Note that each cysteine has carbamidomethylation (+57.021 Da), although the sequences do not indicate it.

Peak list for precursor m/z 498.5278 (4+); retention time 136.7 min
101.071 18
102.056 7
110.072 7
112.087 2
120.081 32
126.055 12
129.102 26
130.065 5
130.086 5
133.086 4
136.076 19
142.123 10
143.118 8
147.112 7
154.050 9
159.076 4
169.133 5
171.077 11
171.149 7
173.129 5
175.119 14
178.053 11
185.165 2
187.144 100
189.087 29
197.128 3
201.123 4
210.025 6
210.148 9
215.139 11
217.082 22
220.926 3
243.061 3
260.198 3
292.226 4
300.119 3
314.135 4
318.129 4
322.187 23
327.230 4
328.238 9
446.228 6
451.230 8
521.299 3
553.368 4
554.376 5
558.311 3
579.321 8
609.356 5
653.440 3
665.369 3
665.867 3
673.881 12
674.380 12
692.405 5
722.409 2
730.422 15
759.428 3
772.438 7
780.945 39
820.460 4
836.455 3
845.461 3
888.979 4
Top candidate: TISETIERLQQLKEFR (prob. 99%)
Formula: C87H147N25O28
Theoretical neutral mass: 1990.0847 Da
Precursor error: -1.3 ppm
From protein: Threonine--tRNA ligase 1, cytoplasmic (TARS1, P26639)
Protein positions: 700-715
Measured neutral mass: 1990.082 Da
Residues whose order the peaks leave open: T1-I2, R8-Q10
Labelled peaks: 101.071 (immonium Q), 102.056 (immonium E), 112.087 (immonium R-NH3), 120.081 (immonium F), 173.129 (int. IS-CO), 175.119 (y1), 187.144 (a2), 189.087 (int. SE-CO), 197.128 (b2-H2O), 201.123 (int. IS), 215.139 (b2), 217.082 (int. SE), 300.119 (int. SET-H2O), 318.129 (int. SET), 322.187 (y2), 451.230 (y3), 579.321 (y4), 609.356 (y9++), 665.369 (y10-NH3++), 665.867 (y10-NH3++ M+1), 673.881 (y10++), 674.380 (y10++ M+1), 692.405 (y5), 730.422 (y11++), 772.438 (y12-NH3++), 780.945 (y12++), 820.460 (y6), 836.455 (y13-H2O++), 845.461 (y13++), 888.979 (y14++)

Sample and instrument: Origin (species): Homo sapiens. Sample details: material: peripheral blood mononuclear cells; treatment: inflammatory stimulation; extract: cytoplasmic protein fraction; method: Q Exactive, shotgun LC-MS/MS. The proteins had been digested by trypsin. MS/MS fragmentation: HCD.